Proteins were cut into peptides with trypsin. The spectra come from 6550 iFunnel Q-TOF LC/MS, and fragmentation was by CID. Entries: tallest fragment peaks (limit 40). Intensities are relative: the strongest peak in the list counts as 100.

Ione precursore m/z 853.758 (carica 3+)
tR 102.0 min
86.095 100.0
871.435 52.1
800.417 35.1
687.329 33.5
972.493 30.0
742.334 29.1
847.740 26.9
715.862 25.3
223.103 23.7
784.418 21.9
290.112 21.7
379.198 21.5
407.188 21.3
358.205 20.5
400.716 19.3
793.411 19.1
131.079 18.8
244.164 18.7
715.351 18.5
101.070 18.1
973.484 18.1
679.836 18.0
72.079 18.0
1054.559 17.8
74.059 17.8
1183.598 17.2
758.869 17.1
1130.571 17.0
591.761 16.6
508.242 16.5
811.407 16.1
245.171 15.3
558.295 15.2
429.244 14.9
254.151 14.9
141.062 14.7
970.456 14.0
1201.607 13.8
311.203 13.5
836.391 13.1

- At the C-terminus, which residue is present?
  K, that is, lysine.

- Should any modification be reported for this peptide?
  No, there is none to report.

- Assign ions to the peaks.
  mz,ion
86.095,L/I immonium
871.435,y9
800.417,y8
687.329,y7
972.493,y10
742.334,b7
847.740,precursor-H2O+++
290.112,b3-H2O
379.198,a4
407.188,b4
358.205,y4
400.716,y8++
244.164,y2
101.070,Q immonium
72.079,V immonium
74.059,y1++
1183.598,y13-H2O
1130.571,y12
508.242,b5
558.295,y6
429.244,y5
970.456,b9
1201.607,y13

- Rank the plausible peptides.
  {"YSGVTYADLFQLASATAIEEAGGPK": "99%"}